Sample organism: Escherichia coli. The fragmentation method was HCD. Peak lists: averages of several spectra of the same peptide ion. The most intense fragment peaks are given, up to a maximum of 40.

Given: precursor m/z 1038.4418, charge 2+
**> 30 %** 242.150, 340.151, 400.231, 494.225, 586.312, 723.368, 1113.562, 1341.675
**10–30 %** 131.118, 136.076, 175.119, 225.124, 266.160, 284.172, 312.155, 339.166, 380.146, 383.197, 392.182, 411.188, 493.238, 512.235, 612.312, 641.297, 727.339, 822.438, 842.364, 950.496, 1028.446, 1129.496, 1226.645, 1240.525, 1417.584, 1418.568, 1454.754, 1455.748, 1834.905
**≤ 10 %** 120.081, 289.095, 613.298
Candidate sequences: {"Q[-17.0265]N[+0.9840]LATFC[+57.0215]QTWDDDNVHK": "99%"}
Formula: C89H126N24O32S
Calculated monoisotopic mass: 2074.8691 Da
Intensity explained: 37%
Bonds covered: 10 of 16
Assignments: imm(F) = 120.081; y2-H2O = 266.160; y2 = 284.172; a3 = 312.155; b3 = 340.151; a4 = 383.197; b4 = 411.188; b5-H2O = 494.225; b5 = 512.235; y5 = 612.312; b6-H2O = 641.297; y6 = 727.339; y7 = 842.364; y8 = 1028.446; y9 = 1129.496; y10-NH3 = 1240.525; y11 = 1417.584; y11 isotope = 1418.568